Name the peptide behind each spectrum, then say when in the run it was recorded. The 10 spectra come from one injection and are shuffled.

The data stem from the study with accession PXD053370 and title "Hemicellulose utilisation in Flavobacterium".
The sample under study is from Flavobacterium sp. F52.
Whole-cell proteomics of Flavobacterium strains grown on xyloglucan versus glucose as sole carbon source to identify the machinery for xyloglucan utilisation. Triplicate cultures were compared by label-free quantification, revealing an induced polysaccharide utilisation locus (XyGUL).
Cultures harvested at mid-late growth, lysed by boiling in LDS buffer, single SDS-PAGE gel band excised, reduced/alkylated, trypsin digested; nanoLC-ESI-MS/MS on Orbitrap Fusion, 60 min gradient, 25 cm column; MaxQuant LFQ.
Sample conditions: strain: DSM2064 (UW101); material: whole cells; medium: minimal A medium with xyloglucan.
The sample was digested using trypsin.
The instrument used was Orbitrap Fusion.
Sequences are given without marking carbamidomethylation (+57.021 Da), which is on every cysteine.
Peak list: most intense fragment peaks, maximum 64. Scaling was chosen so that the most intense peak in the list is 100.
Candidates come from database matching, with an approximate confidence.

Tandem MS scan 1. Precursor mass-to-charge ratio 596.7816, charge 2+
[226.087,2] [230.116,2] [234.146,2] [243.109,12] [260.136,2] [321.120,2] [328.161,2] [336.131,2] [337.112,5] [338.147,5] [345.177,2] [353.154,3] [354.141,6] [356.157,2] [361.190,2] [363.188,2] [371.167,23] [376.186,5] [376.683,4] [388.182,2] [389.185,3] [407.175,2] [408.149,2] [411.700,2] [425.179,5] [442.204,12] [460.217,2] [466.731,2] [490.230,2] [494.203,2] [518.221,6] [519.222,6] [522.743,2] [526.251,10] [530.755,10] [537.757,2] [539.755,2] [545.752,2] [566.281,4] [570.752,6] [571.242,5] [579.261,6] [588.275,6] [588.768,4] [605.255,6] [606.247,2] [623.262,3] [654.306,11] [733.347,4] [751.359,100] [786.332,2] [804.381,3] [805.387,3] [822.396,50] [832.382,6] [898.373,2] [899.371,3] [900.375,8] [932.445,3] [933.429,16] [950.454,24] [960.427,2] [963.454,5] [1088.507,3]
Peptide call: NQQAPGAYESK
Confidence: secure
Other contenders: none in contention
Matched peaks: y7 = 751.359; y8 = 822.396; y9 = 950.454; b3 = 371.167; y9-NH3 = 933.429; b4 = 442.204; b2 = 243.109; y6 = 654.306; y4 = 526.251; y10-H2O++ = 530.755; b6-NH3 = 579.261; PGAYE internal = 518.221; PGAYES internal = 605.255; prec-NH3++ = 588.275; b3-NH3 = 354.141; y7++ = 376.186; b4-NH3 = 425.179; y7-H2O = 733.347; y8-NH3 = 805.387; y8-H2O = 804.381; y9-H2O = 932.445; b3-H2O = 353.154; y3 = 363.188; y3-H2O = 345.177; y9-H2O++ = 466.731; QQA internal = 328.161; y8++ = 411.700; y10++ = 539.755; y2 = 234.146
RT (min): 11.7

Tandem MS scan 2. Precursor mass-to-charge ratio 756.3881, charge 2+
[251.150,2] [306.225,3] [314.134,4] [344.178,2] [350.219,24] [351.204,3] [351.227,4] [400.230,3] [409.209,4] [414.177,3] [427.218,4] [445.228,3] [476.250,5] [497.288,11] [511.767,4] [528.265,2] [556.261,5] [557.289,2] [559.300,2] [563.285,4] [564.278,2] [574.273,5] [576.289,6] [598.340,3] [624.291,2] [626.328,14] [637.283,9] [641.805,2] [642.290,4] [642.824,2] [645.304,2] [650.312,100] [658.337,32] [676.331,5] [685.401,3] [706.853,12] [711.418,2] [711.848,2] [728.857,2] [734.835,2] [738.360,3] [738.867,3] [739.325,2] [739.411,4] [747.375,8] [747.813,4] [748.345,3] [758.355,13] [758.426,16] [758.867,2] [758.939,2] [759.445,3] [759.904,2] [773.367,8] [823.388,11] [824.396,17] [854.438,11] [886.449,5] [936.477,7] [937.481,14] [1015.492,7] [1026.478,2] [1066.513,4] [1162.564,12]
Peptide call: VIHFEIDPAEVDK
Confidence: secure
Other contenders: none in contention
Matched peaks: y11++ = 650.312; y6 = 658.337; b3 = 350.219; b5 = 626.328; y12++ = 706.853; y10 = 1162.564; b7 = 854.438; b4 = 497.288; y7 = 773.367; y9 = 1015.492; b10++ = 576.289; y8 = 886.449; b8++ = 476.250; b9++ = 511.767; b6 = 739.411; HFE internal = 414.177; IH internal = 251.150; y3-NH3 = 344.178; y11-NH3++ = 641.805; a6 = 711.418
Another precursor seems to contribute: ETTLEIFNTQDAK/2 at m/z 755.37, with b4 = 445.228; b5 = 574.273; y7 = 823.388; y8 = 936.477
RT (min): 32.6

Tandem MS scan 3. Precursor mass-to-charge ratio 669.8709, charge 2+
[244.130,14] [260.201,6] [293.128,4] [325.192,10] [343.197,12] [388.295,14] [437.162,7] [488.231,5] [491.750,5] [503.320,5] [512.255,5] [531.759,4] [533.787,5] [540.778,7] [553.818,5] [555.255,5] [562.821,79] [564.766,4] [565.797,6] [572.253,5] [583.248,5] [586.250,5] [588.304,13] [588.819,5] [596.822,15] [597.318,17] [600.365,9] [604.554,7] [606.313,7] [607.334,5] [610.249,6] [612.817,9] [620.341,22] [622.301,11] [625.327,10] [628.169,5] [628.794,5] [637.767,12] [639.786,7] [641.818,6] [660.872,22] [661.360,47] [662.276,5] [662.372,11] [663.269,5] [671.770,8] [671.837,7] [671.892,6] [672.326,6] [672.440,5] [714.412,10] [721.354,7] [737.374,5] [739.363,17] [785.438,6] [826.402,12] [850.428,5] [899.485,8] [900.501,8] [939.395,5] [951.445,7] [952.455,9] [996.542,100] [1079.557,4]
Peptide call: VDKPNANPDKIK
Confidence: secure
Other contenders: none in contention
Matched peaks: y9 = 996.542; y10++ = 562.821; prec-NH3++ = 661.360; y11++ = 620.341; prec-H2O++ = 660.872; b7 = 739.363; b11++ = 596.822; DK internal = 244.130; y3 = 388.295; b11-NH3++ = 588.304; b3 = 343.197; b6 = 625.327; y6 = 714.412; b3-H2O = 325.192; y5 = 600.365; b9 iso1 = 952.455; y8 = 899.485; b7-H2O = 721.354; b9 = 951.445; y2 = 260.201; y7 = 785.438; y10-H2O++ = 553.818; y4 = 503.320; b10-NH3++ = 531.759; b10 = 1079.557
RT (min): 11.2

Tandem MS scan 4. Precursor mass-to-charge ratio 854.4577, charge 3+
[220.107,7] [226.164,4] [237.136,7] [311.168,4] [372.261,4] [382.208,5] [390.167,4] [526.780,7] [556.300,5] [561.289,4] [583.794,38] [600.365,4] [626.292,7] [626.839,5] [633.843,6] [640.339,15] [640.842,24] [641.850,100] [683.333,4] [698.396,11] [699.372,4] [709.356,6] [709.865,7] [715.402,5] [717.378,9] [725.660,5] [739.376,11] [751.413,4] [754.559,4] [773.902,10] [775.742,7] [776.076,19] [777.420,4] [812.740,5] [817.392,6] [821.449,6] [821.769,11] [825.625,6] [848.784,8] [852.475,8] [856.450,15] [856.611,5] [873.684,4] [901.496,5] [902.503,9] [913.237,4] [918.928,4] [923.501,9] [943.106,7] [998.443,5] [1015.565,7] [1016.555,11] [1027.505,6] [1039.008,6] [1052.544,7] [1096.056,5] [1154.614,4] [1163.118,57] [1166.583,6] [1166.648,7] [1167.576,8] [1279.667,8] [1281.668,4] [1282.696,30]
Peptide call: VHPEYILAENLPGINSVDDIKPK
Confidence: secure
Other contenders: none in contention
Matched peaks: y12++ = 641.850; y21++ = 1163.118; b10++ = 583.794; y12 = 1282.696; b11++ iso1 = 640.842; b11++ = 640.339; b6 = 739.376; y13++ = 698.396; b14++ = 773.902; b8 = 923.501; b13++ = 717.378; b10 iso1 = 1167.576; b7 = 852.475; b11 = 1279.667; prec-NH3+++ = 848.784; b9 = 1052.544; b2 = 237.136; b9++ = 526.780; b5 = 626.292; b19++ = 1039.008; b10 = 1166.583; NLPG internal = 382.208; y6 = 715.402; y8 = 901.496; y10-NH3++ = 556.300; y3 = 372.261; y5 = 600.365; y21-NH3++ = 1154.614; PEY internal = 390.167
RT (min): 39.1

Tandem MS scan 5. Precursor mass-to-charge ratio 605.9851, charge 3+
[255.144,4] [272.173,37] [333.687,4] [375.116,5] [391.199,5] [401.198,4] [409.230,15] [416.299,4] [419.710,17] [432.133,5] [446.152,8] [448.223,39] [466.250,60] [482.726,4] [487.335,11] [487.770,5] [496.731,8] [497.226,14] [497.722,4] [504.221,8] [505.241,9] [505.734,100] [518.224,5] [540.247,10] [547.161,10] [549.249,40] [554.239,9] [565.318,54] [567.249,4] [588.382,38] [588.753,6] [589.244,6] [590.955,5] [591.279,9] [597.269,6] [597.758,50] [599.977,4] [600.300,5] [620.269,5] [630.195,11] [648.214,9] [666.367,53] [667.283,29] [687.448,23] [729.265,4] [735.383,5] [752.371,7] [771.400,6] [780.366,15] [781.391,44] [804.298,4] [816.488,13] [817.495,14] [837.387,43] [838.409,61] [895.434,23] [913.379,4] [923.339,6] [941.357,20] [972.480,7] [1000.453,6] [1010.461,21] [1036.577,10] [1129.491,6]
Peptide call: RMSEYLGYEVTALKR
Confidence: secure
Other contenders: none in contention
Matched peaks: b7 = 837.387; y5 = 588.382; b5 = 667.283; y6 = 687.448; b6 = 780.366; y7 = 816.488; y4 = 487.335; y9 = 1036.577; b4 = 504.221; a6 = 752.371; b9 = 1129.491; b8 = 1000.453; prec-NH3+++ = 600.300; prec-H2O+++ = 599.977; y3 = 416.299
RT (min): 28.1

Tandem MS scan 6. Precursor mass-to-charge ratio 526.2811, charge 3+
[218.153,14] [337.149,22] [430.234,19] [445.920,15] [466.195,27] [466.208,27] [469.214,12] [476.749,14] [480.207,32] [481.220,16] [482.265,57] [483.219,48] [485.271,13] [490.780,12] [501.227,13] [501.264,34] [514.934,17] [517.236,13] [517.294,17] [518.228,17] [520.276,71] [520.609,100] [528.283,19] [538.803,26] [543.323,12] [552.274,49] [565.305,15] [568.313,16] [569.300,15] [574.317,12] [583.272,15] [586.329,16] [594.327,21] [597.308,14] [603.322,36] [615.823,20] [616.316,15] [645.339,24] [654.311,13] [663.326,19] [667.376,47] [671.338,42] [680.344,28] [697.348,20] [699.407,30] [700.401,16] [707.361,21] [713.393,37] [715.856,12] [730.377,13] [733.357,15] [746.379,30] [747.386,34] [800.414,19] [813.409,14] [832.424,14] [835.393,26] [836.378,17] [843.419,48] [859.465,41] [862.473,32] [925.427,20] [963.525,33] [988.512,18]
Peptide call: ENKEITYLRPDAK
Confidence: secure
Other contenders: none in contention
Matched peaks: prec-NH3+++ = 520.609; prec-H2O+++ = 520.276; y8++ = 482.265; b4-H2O = 483.219; y11++ = 667.376; b11-H2O++ = 671.338; y10++ = 603.322; y8 = 963.525; y7 = 862.473; y6 = 699.407; b11++ = 680.344; y9++ = 538.803; y10-H2O++ = 594.327; b12-NH3++ = 707.361; b6-H2O = 697.348; y4 = 430.234; y5 = 586.329; y5-H2O = 568.313; y5-NH3 = 569.300; b9-H2O++ = 565.305; y2 = 218.153; b4 = 501.227; NKEI internal = 485.271; b12++ = 715.856; b9++ = 574.317
RT (min): 17.0

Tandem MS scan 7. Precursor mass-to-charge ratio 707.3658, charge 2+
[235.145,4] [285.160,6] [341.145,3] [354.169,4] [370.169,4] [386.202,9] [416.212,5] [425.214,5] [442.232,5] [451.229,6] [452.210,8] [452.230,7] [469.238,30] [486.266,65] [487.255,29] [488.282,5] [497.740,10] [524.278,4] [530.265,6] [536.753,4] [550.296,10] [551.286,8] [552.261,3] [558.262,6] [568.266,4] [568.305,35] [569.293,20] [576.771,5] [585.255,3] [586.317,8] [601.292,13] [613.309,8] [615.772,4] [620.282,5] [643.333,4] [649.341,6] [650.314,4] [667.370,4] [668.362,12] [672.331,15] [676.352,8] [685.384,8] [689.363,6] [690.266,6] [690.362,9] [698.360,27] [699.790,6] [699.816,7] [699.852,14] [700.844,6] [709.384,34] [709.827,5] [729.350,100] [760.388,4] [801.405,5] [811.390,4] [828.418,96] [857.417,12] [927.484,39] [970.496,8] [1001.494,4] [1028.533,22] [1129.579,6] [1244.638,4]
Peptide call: VANTTVVGADPQNK
Confidence: secure
Other contenders: none in contention
Matched peaks: y7 = 729.350; y8 = 828.418; y4 = 486.266; y9 = 927.484; b6-H2O = 568.305; b5-H2O = 469.238; prec-H2O++ = 698.360; y10 = 1028.533; b6-NH3 = 569.293; y6 = 672.331; y5 = 601.292; b7-NH3 = 668.362; b4 = 386.202; y12-H2O++ = 613.309; b7 = 685.384; b6 = 586.317; y11 = 1129.579; NTTV internal = 416.212; b7-H2O = 667.370; y8-NH3 = 811.390; DPQ internal = 341.145
RT (min): 14.8

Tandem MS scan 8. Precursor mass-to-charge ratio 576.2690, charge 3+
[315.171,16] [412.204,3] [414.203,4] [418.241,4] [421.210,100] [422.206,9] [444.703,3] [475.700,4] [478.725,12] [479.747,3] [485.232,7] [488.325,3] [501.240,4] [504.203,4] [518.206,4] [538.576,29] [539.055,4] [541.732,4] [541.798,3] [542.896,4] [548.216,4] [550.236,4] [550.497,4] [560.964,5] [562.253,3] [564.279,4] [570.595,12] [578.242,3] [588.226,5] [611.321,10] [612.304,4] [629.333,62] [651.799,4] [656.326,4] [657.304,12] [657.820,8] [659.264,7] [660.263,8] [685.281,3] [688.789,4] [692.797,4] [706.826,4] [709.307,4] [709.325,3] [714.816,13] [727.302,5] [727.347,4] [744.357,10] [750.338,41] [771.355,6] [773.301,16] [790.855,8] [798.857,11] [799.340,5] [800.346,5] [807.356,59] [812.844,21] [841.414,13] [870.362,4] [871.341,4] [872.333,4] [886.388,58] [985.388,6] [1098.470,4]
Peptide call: INADKNDDPDPNRDK
Confidence: secure
Other contenders: none in contention
Matched peaks: y7++ = 421.210; y5 = 629.333; y14++ = 807.356; b8 = 886.388; y13++ = 750.338; y14+++ = 538.576; y5++ = 315.171; y7 = 841.414; y12++ = 714.816; prec-NH3+++ = 570.595; y8++ = 478.725; y11++ = 657.304; y14-NH3++ = 798.857; y6 = 744.357; y5-H2O = 611.321; b14++ = 790.855; b7 = 771.355; b4 = 414.203; y5-NH3 = 612.304; b10 = 1098.470; y6-NH3 = 727.347; y3 = 418.241; b6 = 656.326; y7-H2O++ = 412.204
RT (min): 10.3

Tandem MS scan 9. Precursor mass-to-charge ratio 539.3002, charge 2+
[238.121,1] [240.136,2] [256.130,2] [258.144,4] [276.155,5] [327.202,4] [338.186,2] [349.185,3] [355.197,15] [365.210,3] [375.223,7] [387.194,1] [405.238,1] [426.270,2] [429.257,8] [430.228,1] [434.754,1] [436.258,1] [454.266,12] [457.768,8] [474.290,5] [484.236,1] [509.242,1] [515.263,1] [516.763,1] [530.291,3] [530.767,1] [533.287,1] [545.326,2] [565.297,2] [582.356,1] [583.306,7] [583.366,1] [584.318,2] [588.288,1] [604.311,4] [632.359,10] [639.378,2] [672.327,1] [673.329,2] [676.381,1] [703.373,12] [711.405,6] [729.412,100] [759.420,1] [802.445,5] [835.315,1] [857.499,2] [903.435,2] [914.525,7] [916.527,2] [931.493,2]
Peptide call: YGKPSAVVEK
Confidence: secure
Other contenders: none in contention
Matched peaks: y7 = 729.412; PSAV internal = 355.197; b7 = 703.373; PSAVV internal = 454.266; y6 = 632.359; y8++ = 429.257; y9++ = 457.768; PSAVVE internal = 583.306; y9 = 914.525; y3 = 375.223; y7-H2O = 711.405; b8 = 802.445; y4 = 474.290; y2 = 276.155; y2-H2O = 258.144; b6 = 604.311; y7++ = 365.210; b3 = 349.185; prec-H2O++ = 530.291; y5 = 545.326; b9 = 931.493; PSA internal = 256.130; y8 = 857.499; b5-H2O = 515.263
RT (min): 12.1

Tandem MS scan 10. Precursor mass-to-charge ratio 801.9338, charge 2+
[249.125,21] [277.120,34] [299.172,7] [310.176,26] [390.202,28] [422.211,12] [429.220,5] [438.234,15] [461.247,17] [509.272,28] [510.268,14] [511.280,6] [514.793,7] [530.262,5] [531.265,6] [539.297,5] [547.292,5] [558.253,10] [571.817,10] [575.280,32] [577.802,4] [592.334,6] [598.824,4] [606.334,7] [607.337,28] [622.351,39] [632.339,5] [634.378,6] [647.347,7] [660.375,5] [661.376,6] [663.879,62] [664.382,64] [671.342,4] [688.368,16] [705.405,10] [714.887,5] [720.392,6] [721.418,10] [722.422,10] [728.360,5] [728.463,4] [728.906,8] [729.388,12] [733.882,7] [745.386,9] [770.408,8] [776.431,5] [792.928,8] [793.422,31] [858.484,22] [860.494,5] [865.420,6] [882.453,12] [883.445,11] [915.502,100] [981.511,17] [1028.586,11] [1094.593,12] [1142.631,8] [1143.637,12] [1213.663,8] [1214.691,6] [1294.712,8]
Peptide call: FELANIGHVIAQYK
Confidence: secure
Other contenders: none in contention
Matched peaks: y8 = 915.502; y12++ iso1 = 664.382; y12++ = 663.879; y5 = 622.351; b2 = 277.120; b5 = 575.280; prec-NH3++ = 793.422; b3 = 390.202; y11++ = 607.337; y4 = 509.272; y2 = 310.176; y7 = 858.484; a2 = 249.125; b9 = 981.511; b6 = 688.368; y3 = 438.234; b8 = 882.453; NIGH internal = 422.211; b10 = 1094.593; y9 = 1028.586; y10++ = 571.817; b5-NH3 = 558.253; y6 = 721.418; b7 = 745.386; prec-H2O++ = 792.928; y11 = 1213.663; y10 = 1142.631; y9++ = 514.793; LAN internal = 299.172; b12++ = 647.347; b8-NH3 = 865.420; b7-NH3 = 728.360; b10-NH3++ = 539.297; y11-NH3++ = 598.824; b6-NH3 = 671.342
RT (min): 39.7